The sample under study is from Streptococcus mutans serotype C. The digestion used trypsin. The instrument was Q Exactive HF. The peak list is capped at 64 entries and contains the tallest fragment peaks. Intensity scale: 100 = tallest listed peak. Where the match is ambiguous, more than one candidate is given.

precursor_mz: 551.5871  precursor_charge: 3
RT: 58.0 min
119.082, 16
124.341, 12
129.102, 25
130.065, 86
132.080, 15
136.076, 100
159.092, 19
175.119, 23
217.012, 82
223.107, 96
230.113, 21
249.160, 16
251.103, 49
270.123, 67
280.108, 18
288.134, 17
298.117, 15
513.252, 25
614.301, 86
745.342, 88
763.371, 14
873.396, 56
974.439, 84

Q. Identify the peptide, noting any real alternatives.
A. EWSYLTQMTSHNR
How sure: 99%
Also possible: none

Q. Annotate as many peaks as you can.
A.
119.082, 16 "unassigned"
124.341, 12 "unassigned"
129.102, 25 "unassigned"
130.065, 86 "unassigned"
132.080, 15 "unassigned"
136.076, 100 "immonium Y"
159.092, 19 "immonium W"
175.119, 23 "y1"
217.012, 82 "unassigned"
223.107, 96 "SY-CO internal"
230.113, 21 "TQ internal"
249.160, 16 "unassigned"
251.103, 49 "SY internal"
270.123, 67 "unassigned"
280.108, 18 "unassigned"
288.134, 17 "a2"
298.117, 15 "b2-H2O"
513.252, 25 "y4"
614.301, 86 "y5"
745.342, 88 "y6"
763.371, 14 "unassigned"
873.396, 56 "y7"
974.439, 84 "y8"

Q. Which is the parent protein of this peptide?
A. HPr kinase/phosphorylase (hprK, Q9ZA56), residues 59 to 71.

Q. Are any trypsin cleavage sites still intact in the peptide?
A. Missed sites: 0.

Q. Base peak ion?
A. The peak at m/z 136.076 is the ion immonium Y, which here means the immonium ion of tyrosine.

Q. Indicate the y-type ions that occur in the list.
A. y1, y4, y5, y6, y7 and y8.